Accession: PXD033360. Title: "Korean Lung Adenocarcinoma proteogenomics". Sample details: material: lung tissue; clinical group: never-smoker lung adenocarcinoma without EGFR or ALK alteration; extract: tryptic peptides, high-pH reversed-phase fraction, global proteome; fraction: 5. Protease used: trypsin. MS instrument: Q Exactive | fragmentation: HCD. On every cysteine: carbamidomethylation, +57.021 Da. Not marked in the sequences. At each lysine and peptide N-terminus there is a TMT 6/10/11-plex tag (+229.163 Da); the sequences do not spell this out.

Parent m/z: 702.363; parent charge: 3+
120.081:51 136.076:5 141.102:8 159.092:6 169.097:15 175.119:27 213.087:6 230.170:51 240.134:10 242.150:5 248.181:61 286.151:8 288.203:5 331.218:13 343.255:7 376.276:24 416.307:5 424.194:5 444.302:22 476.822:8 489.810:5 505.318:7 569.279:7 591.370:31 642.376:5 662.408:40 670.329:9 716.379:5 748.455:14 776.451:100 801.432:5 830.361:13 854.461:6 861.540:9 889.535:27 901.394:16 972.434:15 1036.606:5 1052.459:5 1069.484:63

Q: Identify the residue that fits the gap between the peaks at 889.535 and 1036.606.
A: The difference is 147.071, which corresponds to phenylalanine (F), residue mass 147.068.

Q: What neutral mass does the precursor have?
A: 2104.067 Da, calculated as (m/z − 1.00728) × 3.

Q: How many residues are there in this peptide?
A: A total of 17 residues.

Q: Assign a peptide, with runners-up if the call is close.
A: TIFANLFPAACTGAHER
Reliability: 0.99
Not ruled out: none found

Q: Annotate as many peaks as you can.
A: {"776.451": "b5", "1069.484": "y10", "120.081": "immonium F", "230.170": "tag ion", "662.408": "b4", "591.370": "b3", "175.119": "y1", "889.535": "b6", "444.302": "b2", "901.394": "y8", "169.097": "PA internal", "972.434": "y9", "748.455": "a5", "331.218": "b1", "830.361": "y7", "240.134": "PAA internal", "670.329": "y6", "861.540": "a6", "141.102": "PA-28 internal", "286.151": "y2-18", "569.279": "y5", "424.194": "y3-17", "1052.459": "y10-17", "1036.606": "b7", "416.307": "a2"}